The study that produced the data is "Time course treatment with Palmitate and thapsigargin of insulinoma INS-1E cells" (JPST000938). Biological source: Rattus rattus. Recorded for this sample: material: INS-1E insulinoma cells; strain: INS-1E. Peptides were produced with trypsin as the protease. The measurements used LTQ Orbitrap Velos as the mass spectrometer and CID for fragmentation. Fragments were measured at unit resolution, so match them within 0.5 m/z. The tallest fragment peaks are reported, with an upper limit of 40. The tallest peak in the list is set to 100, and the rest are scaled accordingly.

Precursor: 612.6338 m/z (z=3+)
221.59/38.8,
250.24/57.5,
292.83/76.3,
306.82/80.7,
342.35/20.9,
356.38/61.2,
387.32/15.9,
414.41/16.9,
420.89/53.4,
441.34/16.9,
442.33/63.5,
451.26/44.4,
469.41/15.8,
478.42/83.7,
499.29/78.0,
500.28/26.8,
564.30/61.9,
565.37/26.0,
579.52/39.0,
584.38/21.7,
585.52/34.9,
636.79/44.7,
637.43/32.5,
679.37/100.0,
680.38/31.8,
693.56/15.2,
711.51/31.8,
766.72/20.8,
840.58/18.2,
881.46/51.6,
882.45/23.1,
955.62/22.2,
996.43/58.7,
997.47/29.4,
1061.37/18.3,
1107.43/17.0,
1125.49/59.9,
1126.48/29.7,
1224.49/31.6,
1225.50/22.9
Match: [iTRAQ8plex]-HGIVEDW[Oxidation]DLM[Oxidation]ER [0.90]
Modifications: an iTRAQ 8-plex tag on the N-terminus, oxidation on W7 and oxidation on M10 | Elemental formula: C72[13C]7H122N21[15N]O26S | Theoretical neutral mass: 1834.8827 Da | Mass error: -1.7 ppm | Share of listed intensity explained: 86% | Measured neutral mass: 1834.880 Da | Stretches of unproven order: E11-R12
Annotation:
221.59/38.8 "b1++",
250.24/57.5 "b2++",
292.83/76.3 "unknown",
306.82/80.7 "b3++",
342.35/20.9 "unknown",
356.38/61.2 "b4++",
387.32/15.9 "unknown",
414.41/16.9 "a1",
420.89/53.4 "b5++",
441.34/16.9 "y6++",
442.33/63.5 "b1",
451.26/44.4 "y3",
469.41/15.8 "b6-H2O++",
478.42/83.7 "b6++",
499.29/78.0 "b2",
500.28/26.8 "b2 isotope",
564.30/61.9 "y4",
565.37/26.0 "y4 isotope",
579.52/39.0 "b7++",
584.38/21.7 "a3",
585.52/34.9 "unknown",
636.79/44.7 "b8++",
637.43/32.5 "unknown",
679.37/100.0 "y5",
680.38/31.8 "y5 isotope",
693.56/15.2 "b9++ or b4-H2O",
711.51/31.8 "b4",
766.72/20.8 "b10++",
840.58/18.2 "b5",
881.46/51.6 "y6",
882.45/23.1 "y6 isotope",
955.62/22.2 "b6",
996.43/58.7 "y7",
997.47/29.4 "y7 isotope",
1061.37/18.3 "unknown",
1107.43/17.0 "unknown",
1125.49/59.9 "y8",
1126.48/29.7 "y8 isotope",
1224.49/31.6 "y9",
1225.50/22.9 "y9 isotope"